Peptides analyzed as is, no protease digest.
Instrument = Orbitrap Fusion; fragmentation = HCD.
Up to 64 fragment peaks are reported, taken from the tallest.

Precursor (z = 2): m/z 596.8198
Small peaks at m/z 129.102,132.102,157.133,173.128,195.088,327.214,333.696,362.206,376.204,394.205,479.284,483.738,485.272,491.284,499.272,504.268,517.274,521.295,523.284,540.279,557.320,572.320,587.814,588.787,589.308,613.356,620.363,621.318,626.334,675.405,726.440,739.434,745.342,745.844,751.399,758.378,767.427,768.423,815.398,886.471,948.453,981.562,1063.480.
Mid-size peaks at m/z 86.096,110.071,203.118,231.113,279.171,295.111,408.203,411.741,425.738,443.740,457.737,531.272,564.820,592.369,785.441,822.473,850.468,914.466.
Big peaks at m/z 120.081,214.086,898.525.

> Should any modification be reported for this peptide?
Modified: yes (oxidation on M2).

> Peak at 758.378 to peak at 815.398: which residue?
The observed gap, 57.020, agrees with the residue mass of glycine (G), 57.021.

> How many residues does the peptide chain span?
The peptide has 10 residues.

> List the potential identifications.
FM[+15.9949]LGRHGVFL (confident, 99%)

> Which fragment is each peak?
{"86.096": "L/I immonium", "110.071": "H immonium", "120.081": "F immonium", "132.102": "y1", "195.088": "internal HG", "231.113": "b2-CH4SO", "279.171": "y2", "295.111": "b2", "327.214": "internal LGR", "457.737": "b8++", "491.284": "y9-CH4SO++", "523.284": "y9++", "531.272": "b9++", "557.320": "b5-CH4SO", "564.820": "precursor-CH4SO++", "572.320": "y5", "587.814": "precursor-H2O++", "621.318": "b5", "751.399": "b7-CH4SO", "758.378": "b6", "768.423": "y7-NH3", "785.441": "y7", "815.398": "b7", "850.468": "b8-CH4SO", "886.471": "a8", "898.525": "y8", "914.466": "b8", "981.562": "y9-CH4SO"}

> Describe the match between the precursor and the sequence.
Calculated m/z: 596.8184; error: +2.3 ppm.

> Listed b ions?
b2, b5, b6, b7, b8 and b9.